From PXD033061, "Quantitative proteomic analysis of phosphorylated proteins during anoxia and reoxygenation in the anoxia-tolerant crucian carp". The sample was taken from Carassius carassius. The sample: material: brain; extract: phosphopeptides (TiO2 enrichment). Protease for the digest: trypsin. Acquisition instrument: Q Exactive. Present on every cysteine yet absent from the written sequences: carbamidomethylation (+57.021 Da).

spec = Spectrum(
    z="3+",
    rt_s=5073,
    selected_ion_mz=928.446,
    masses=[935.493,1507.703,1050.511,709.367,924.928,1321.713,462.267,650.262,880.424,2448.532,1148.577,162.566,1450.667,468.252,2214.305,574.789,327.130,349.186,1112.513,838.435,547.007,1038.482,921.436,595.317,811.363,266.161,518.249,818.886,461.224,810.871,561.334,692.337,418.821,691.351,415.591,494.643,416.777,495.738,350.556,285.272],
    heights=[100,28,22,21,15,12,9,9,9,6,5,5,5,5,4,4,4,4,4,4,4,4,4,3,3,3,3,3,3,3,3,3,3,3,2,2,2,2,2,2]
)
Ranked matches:
1. HKTDLNPDNLQGGDDLDPNYVLSSR (very high)
Matched intensity: 77%
What each peak is: 349.186 is y3; 462.267 is y4; 561.334 is y5; 838.435 is y7; 935.493 is y8; 468.252 is y8²⁺; 1050.511 is y9; 1450.667 is y13; 1507.703 is y14; 266.161 is b2; 595.317 is b5; 709.367 is b6; 921.436 is b8; 461.224 is b8²⁺; 518.249 is b9²⁺; 1148.577 is b10; 574.789 is b10²⁺; 810.871 is b15²⁺; 924.928 is b17²⁺; 691.351 is b6-H2O; 692.337 is b6-NH3; 327.130 is internal-NPD